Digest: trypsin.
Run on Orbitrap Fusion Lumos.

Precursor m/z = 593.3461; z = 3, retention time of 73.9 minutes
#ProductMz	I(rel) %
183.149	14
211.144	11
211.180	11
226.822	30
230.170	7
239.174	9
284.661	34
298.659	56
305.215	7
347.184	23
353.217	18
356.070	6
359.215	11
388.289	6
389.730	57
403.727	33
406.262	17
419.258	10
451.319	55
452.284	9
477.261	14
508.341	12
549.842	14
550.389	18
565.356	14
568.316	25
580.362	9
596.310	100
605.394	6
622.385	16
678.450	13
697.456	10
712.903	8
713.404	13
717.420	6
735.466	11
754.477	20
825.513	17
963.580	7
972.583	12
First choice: (+304.21)-D(-18.01)GHPLFAGFVK(+304.21)
Confidence: 0.85
Also possible: none found
Modified residues: a TMTpro tag on the N-terminus, dehydration on D1 and a TMTpro tag on K11 | Monoisotopic mass: 1777.0172 Da | Mass error: -0.4 ppm | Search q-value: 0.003 | Order not shown by the fragments: D1-H3
Ions assigned: 183.149 = int(PL-CO); 211.144 = int(PL); 298.659 = b3++; 305.215 = cleaved tag; 347.184 = b4++; 403.727 = b5++; 451.319 = y1+; 477.261 = b6++; 550.389 = y2+; 568.316 = a3+; 596.310 = b3+; 697.456 = y3+; 754.477 = y4+; 825.513 = y5+; 972.583 = y6+